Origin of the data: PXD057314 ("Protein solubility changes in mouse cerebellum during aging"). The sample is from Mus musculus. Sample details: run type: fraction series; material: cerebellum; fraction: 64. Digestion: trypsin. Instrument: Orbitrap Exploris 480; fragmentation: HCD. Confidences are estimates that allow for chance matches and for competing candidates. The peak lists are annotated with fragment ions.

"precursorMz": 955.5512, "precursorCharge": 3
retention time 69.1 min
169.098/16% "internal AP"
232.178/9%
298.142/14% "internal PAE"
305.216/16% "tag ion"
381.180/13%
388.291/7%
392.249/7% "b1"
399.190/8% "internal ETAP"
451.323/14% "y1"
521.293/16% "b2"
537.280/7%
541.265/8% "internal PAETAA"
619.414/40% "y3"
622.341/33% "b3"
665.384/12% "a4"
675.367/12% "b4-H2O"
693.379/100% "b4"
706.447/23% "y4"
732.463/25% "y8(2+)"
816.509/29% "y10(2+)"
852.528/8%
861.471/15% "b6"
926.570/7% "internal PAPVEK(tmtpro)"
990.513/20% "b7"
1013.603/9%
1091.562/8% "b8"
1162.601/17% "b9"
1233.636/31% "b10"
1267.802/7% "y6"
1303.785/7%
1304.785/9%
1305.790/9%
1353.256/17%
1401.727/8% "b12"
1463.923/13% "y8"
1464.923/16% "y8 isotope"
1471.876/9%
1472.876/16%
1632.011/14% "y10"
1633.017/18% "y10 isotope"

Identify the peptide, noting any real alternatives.
(tmtpro)-SETAPAETAAPAPVEK(tmtpro)SPAK(tmtpro) (high)

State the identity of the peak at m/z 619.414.
The ion y3 accounts for m/z 619.414: the last 3 residues (PAK), charge 1+.

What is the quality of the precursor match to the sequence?
The theoretical value, m/z 955.5444, yields a relative error of +7.2 ppm.

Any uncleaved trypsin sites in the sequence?
Missed sites: 1, after K16.